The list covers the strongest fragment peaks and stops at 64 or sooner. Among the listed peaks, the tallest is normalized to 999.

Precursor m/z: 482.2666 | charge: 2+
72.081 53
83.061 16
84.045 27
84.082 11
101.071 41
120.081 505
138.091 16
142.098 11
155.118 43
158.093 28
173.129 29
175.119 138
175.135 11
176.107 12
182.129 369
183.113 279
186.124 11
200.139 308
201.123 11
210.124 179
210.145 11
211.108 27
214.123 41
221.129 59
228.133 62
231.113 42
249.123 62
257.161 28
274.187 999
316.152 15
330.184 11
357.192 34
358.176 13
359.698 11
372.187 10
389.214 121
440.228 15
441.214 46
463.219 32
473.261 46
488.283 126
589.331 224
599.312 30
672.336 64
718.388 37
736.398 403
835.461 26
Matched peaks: 274.19 (y2+); 120.08 (imm(F)); 736.40 (y6+); 200.14 (a2+); 183.11 (internal TV-H2O); 589.33 (y5+); 210.12 (b2-H2O+); 175.12 (y1+); 488.28 (y4+); 389.21 (y3+); 672.34 (b6-H2O+); 228.13 (b2+); 249.12 (internal FT); 221.13 (internal FT-CO); 72.08 (imm(V)); 473.26 (precursor-H2O++); 231.11 (internal FT-H2O); 101.07 (a1+); 718.39 (y6-H2O+); 357.19 (b3-H2O+); 463.22 (internal FTVD); 173.13 (internal TV-CO); 257.16 (y2-NH3+); 158.09 (y1-NH3+); 84.05 (imm(Q-NH3)); 211.11 (b2-NH3+); 835.46 (y7+); 316.15 (internal TVD); 358.18 (b3-NH3+); 359.70 (y6-H2O++); 201.12 (internal TV); 372.19 (y3-NH3+)
Ranking:
1) QVFTVDVR (almost certain)
Mods: none
Precursor mass error: +0.1 ppm
Explained intensity: 86%
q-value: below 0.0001
Measured neutral mass: 962.519 Da

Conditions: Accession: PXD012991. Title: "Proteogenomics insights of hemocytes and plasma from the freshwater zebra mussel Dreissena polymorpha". Origin (species): Dreissena polymorpha. Proteins were proteolysed with trypsin. Run on Q Exactive.